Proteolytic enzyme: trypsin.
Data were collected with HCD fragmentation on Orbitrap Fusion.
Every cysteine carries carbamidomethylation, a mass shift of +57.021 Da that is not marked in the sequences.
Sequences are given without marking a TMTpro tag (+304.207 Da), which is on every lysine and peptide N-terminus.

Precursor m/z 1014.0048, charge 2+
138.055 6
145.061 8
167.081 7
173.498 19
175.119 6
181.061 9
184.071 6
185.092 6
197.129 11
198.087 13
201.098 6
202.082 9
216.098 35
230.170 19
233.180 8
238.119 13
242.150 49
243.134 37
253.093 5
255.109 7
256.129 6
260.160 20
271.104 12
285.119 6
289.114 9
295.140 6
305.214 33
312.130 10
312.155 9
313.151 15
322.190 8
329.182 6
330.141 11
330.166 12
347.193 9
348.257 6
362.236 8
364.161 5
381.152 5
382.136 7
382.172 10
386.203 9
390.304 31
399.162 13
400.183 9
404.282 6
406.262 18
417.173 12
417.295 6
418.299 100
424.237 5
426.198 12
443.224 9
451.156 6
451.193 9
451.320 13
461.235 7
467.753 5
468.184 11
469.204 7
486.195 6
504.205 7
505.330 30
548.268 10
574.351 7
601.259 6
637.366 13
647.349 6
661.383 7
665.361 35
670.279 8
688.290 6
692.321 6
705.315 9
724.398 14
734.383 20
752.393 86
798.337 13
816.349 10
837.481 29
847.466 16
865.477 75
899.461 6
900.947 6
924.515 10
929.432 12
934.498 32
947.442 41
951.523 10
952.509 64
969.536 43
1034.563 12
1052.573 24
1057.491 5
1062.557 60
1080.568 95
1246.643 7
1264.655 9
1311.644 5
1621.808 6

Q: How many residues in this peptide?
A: The peptide has 18 residues.

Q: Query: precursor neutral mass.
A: First m/z − 1.00728, then × 2: 2025.995 Da.

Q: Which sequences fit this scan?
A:
* ISCSLSQPSAGSSGGSQL, almost certain, 99%

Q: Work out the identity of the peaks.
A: 145.06 int(GS); 167.08 int(PS-H2O); 184.07 int(SGG-H2O); 185.09 int(PS); 198.09 int(SQ-H2O); 202.08 int(SGG); 216.10 int(SQ); 238.12 int(PSA-H2O); 242.15 y2-H2O; 243.13 y2-NH3; 256.13 int(PSA); 260.16 y2; 289.11 int(GSSG); 295.14 int(SQP-H2O); 305.21 whole tag; 313.15 int(SQP); 329.18 y3-H2O; 330.14 int(GGSQ); 330.17 y3-NH3; 347.19 y3; 386.20 y4-H2O; 390.30 a1; 400.18 int(SQPS); 418.30 b1; 443.22 y5-H2O; 461.24 y5; 505.33 b2; 548.27 y6; 637.37 a3; 647.35 b3-H2O; 665.36 b3; 692.32 y8; 724.40 a4; 734.38 b4-H2O; 752.39 b4; 837.48 a5; 847.47 b5-H2O; 865.48 b5; 924.52 a6; 929.43 y11-H2O; 934.50 b6-H2O; 947.44 y11; 952.51 b6; 1052.57 a7; 1057.49 y12-H2O; 1062.56 b7-H2O; 1080.57 b7; 1246.64 b9-H2O; 1264.66 b9

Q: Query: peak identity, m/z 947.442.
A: The ion at m/z 947.442 is y11, corresponding to the last 11 residues (PSAGSSGGSQL), charge 1+.

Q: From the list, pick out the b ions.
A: b1, b2, b3, b4, b5, b6, b7 and b9.